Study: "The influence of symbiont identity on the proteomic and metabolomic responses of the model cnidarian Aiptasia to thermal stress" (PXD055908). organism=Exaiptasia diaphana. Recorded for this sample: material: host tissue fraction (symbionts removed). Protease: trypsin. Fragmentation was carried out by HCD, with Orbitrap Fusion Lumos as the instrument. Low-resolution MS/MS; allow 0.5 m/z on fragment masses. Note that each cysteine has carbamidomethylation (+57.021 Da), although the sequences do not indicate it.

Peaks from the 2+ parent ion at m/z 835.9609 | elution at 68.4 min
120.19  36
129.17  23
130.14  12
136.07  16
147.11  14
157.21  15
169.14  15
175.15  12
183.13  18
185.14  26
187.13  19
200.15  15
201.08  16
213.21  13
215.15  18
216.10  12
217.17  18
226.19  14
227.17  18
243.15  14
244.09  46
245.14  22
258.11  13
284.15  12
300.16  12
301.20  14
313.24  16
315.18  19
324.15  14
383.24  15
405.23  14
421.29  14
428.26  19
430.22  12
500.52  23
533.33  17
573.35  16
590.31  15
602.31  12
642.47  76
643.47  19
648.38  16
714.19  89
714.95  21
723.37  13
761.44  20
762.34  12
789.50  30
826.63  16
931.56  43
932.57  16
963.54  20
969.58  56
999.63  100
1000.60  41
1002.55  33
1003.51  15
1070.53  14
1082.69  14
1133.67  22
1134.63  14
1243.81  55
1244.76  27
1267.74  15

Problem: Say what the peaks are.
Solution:
147.11 → y1 +K
642.47 → y6
789.50 → y7 +F
999.63 → y9 +PL
500.52 → y9^2
1243.81 → y11 +PF
185.14 → b2 +LA
313.24 → b3 +Q
428.26 → b4 +D
129.17 → y1-H2O
157.21 → a2
120.19 → immonium F
643.47 → y6 iso1
1000.60 → y9 iso1
1244.76 → y11 iso1

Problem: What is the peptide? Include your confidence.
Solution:
- LAQDPFPLFPGEVLK (0.99)

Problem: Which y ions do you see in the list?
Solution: y1, y6, y7, y9 and y11.

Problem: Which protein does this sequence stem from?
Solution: Major vault protein (A0A913Y779), residues 122 to 136.

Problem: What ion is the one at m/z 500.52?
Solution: m/z 500.52 = y9^2; the last 9 residues (PLFPGEVLK), charge 2+.